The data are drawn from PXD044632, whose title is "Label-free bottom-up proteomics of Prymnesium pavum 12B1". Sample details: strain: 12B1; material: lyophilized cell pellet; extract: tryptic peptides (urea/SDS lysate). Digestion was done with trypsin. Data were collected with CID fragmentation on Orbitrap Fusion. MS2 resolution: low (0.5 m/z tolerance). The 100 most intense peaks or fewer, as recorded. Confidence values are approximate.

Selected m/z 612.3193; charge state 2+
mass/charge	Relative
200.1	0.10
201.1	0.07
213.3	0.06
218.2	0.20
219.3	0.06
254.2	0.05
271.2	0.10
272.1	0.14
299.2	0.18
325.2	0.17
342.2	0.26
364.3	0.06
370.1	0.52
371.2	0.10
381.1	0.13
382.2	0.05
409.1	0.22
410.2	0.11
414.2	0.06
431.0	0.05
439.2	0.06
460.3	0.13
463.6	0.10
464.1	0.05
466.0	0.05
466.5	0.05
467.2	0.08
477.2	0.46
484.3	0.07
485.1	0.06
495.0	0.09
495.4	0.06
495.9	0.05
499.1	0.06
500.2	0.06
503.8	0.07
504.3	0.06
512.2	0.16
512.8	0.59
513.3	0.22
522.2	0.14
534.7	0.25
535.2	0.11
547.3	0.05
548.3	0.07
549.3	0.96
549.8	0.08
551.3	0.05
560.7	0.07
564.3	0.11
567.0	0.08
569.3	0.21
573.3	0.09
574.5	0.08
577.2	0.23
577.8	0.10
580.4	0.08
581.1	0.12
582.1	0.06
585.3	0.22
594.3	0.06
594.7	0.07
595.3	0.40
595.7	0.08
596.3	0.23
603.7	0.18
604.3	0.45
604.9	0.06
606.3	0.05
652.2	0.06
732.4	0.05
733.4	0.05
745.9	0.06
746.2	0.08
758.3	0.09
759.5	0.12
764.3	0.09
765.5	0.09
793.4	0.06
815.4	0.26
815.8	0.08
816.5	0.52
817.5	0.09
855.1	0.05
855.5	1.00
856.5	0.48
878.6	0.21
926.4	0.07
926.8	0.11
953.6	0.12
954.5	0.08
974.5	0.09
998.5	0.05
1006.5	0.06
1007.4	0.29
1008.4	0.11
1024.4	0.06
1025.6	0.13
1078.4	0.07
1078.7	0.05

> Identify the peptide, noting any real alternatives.
AEAHGNAILEAK [99%]

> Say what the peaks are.
200.1,y2-H2O
218.2,y2
254.2,b3-H2O
272.1,b3
381.1,a4
409.1,b4
460.3,y4
477.2,y9++
512.8,y10++
573.3,y5
604.3,p-NH3++
746.2,b8-H2O
758.3,y7
764.3,b8
815.4,y8

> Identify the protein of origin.
phosphoglycerate mutase (2,3-diphosphoglycerate-independent) (AB1Y20_001712, A0AB34KCV0), residues 17 to 28.